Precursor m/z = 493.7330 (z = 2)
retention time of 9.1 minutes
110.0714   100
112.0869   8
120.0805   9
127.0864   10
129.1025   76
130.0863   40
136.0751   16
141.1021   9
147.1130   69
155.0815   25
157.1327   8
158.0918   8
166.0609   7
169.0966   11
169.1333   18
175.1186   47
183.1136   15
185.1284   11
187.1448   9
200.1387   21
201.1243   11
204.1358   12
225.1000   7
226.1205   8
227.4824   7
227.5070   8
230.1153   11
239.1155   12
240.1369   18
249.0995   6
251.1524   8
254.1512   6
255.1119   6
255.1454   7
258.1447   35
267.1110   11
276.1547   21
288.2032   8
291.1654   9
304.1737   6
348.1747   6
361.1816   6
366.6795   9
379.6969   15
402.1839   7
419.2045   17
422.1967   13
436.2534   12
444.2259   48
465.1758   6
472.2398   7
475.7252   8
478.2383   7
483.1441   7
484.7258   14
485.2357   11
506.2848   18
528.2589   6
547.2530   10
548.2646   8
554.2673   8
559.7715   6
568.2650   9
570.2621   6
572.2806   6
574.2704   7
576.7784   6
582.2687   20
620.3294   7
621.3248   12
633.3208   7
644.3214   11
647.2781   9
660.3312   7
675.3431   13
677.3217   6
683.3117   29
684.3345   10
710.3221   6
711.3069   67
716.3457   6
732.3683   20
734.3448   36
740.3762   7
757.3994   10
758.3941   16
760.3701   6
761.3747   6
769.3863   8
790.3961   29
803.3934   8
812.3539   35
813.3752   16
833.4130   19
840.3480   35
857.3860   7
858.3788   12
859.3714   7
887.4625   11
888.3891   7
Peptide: FRDYEEK
Est. probability: 95%
Modified residues: none; Elemental formula: C44H63N11O15; Calculated monoisotopic mass: 985.4505 Da; Error: +0.9 ppm; Bonds covered: 5 of 6; Protein match: Hook microtubule tethering protein 1 (HOOK1, E1BAT1); Order not shown by the fragments: F1-R2
Explained peaks:
mz,ion
129.10,y1-H2O+
147.11,y1+
711.31,b5+
130.09,y1-NH3+
840.35,b6+
812.35,a6+
258.14,y2-H2O+
683.31,a5+
276.15,y2+
582.27,b4+
419.20,b3+
136.08,imm(Y)
484.73,parent-H2O++
120.08,imm(F)
568.27,y4+
112.09,imm(R-NH3)
402.18,b3-NH3+
304.17,b2+

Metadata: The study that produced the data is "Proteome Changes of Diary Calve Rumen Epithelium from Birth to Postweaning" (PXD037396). Species: Bos taurus. Experimental condition: strain: Holstein; material: rumen epithelium. The digestion used trypsin. Spectra were acquired by HCD fragmentation; the instrument was Q Exactive HF.